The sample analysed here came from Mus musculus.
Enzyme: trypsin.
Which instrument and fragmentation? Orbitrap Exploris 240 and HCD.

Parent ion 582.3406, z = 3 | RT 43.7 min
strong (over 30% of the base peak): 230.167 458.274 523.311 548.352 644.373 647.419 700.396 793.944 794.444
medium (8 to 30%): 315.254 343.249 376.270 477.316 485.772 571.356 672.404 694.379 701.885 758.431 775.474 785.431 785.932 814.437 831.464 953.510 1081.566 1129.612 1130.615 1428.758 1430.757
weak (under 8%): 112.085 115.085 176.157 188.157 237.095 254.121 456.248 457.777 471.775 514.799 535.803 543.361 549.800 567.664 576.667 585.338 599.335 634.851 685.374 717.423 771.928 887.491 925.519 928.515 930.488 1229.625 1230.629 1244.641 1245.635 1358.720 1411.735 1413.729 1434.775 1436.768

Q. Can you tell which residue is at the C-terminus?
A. K (lysine).

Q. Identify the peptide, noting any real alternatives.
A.
1. (tmt)-IDLENRQVATK(tmt) (0.99)

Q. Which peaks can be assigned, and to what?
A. y1 (376.270), y2 (477.316), y3 (548.352), y4 (647.419), y5 (775.474), y7++ (523.311), y9++ (644.373), y10++ (701.885), b1 (343.249), b2 (458.274), b3 (571.356), b4 (700.396), b5 (814.437), b6++ (485.772), b7++ (549.800), b8++ (599.335), b9++ (634.851), b10++ (685.374), y6-NH3++ (457.777), y7-NH3++ (514.799), b6-NH3 (953.510), b7-NH3 (1081.566), a1 (315.254), a3 (543.361), a4 (672.404), parent-NH3+++ (576.667), imm. R-NH3 (112.085), cleaved tag (230.167)